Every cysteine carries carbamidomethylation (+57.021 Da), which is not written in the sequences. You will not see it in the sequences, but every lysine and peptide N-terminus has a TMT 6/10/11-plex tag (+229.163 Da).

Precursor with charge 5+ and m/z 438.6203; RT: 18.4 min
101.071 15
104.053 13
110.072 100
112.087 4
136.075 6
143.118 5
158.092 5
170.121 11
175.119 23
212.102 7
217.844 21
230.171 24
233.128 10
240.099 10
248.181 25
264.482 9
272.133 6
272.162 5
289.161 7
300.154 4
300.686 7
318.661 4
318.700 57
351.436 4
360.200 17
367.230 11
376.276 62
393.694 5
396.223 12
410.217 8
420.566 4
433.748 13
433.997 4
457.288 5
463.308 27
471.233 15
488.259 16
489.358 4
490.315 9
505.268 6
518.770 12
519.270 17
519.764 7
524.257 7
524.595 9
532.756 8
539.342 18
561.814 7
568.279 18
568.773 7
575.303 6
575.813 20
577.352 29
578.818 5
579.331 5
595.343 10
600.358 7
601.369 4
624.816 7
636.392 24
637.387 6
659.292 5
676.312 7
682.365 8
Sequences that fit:
#1 HLN[Deamidated]SHMNALHQGMQANR (0.95)
Modifications: deamidation on N3
Molecular formula: C87[13C]4H146N31[15N]O27S2
Monoisotopic mass: 2188.0581 Da
Precursor mass error: +3.2 ppm
Cleavages seen: 13 of 16
Organism: Rattus norvegicus
Order taken from the database: L2-N3, M6-N7, H10-Q11
Interpreted peaks: {"immonium Q": 101.07, "immonium M": 104.05, "immonium H": 110.07, "immonium R-NH3": 112.09, "y1-NH3": 158.09, "y1": 175.12, "tag ion": 230.17, "y2-NH3": 272.13, "y2": 289.16, "y3": 360.20, "b1": 367.23, "b5 2+": 410.22, "y4-NH3": 471.23, "y4": 488.26, "b12 3+": 524.26, "b12 3+ 13C": 524.60, "b7 2+": 532.76, "b8 2+": 568.28, "b3": 595.34, "b9 2+": 624.82, "y6-NH3": 659.29, "y6": 676.31, "b4": 682.37}

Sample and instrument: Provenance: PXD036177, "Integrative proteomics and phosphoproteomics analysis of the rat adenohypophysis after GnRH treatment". This sample is of Rattus norvegicus origin. Sample details: material: adenohypophysis; multiplexed conditions: negative control and GnRH (gonadorelin) treated. Digestion enzyme: trypsin. The instrument in this experiment was Q Exactive HF; ions were fragmented by HCD.